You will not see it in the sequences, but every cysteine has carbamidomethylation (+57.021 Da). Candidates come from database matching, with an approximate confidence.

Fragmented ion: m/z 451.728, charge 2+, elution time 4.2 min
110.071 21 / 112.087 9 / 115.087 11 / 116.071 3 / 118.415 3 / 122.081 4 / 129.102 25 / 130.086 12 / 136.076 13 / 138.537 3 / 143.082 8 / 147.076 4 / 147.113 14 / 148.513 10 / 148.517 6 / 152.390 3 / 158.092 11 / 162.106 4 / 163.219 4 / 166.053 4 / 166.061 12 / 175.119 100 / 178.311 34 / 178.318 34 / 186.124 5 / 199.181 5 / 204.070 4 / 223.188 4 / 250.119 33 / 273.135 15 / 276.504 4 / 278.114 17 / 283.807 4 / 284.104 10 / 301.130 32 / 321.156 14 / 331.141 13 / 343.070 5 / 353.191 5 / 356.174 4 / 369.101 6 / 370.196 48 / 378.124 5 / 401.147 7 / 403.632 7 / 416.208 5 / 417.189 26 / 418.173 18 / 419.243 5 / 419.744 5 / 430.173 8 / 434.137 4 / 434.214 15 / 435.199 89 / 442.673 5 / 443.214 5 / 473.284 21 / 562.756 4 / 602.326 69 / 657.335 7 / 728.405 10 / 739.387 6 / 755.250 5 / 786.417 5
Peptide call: YHEAVQR - 0.80
What each peak is: 175.119 y_1; 602.326 y_5; 370.196 y_6(2+); 301.130 b_2; 110.071 Imm-H; 473.284 y_4; 273.135 a_2; 136.076 Imm-Y; 158.092 y_1-NH3; 112.087 Imm-R-NH3; 430.173 b_3; 739.387 y_6; 443.214 prec-NH3(2+)

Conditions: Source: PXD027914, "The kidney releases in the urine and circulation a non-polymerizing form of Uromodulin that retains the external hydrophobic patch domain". The sample under study is from Homo sapiens. Sample conditions: method: Orbitrap Fusion Lumos, trypsin digest, EThcD. Protease for the digest: trypsin. Fragmentation used: HCD.